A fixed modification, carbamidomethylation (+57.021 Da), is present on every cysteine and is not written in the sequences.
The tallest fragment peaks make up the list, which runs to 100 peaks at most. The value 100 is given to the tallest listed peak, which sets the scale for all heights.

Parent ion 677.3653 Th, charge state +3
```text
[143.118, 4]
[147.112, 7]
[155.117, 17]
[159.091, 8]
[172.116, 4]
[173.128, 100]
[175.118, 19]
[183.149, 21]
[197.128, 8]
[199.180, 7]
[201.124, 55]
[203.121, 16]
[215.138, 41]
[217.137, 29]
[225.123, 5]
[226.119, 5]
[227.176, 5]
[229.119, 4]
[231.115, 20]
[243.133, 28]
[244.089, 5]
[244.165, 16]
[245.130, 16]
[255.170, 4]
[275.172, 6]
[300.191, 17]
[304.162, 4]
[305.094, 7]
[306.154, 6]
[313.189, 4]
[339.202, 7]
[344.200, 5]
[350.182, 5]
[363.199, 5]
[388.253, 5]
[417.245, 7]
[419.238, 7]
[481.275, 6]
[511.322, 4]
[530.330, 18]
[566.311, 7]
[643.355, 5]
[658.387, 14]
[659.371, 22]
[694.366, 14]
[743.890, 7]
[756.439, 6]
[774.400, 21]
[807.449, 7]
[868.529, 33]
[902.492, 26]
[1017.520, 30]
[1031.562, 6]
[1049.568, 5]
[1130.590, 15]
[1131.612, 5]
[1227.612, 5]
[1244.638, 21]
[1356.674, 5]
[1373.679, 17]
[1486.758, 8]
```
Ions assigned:
175.118: y1
304.162: y2
417.245: y3
530.330: y4
659.371: y5
774.400: y6
902.492: y7
1017.520: y8
1130.590: y9
1244.638: y10
1373.679: y11
1486.758: y12
743.890: y12++
201.124: b2
300.191: b3
1227.612: y10-NH3
1356.674: y11-NH3
173.128: a2
199.180: internal IL-CO
203.121: internal VM-CO
215.138: internal LE-CO
217.137: internal MI-CO
225.123: internal LE-H2O
227.176: internal IL
229.119: internal LS(+27.99)
231.115: internal VM
243.133: internal LE
245.130: internal MI
344.200: internal LVM
Potential peptides:
* SLVMILENLS(+27.99)KDEILER | 90%
PTMs: formylation on S10 | Calculated monoisotopic mass: 2029.0765 Da | Matched intensity: 68% | From protein: 2,3-bisphosphoglycerate-dependent phosphoglycerate mutase (gpmA, A0A1I7NSU8) | Position in protein: 169-185 | Precursor neutral mass: 2029.074 Da | Residues the ladder does not order: S1-L2, M4-I5

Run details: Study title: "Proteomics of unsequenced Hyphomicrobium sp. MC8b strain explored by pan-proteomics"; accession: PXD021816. Derived from Hyphomicrobium sp. MC8b. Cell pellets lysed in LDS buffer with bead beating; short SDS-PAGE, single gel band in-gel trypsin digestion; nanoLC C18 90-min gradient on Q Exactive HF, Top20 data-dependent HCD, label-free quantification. Experimental condition: strain: MC8b; material: cells; medium: mineral minimal medium; time: exponential phase; genome: PRJEB40967. Enzymatic digestion was performed using trypsin. The experiment used Q Exactive HF as its mass spectrometer.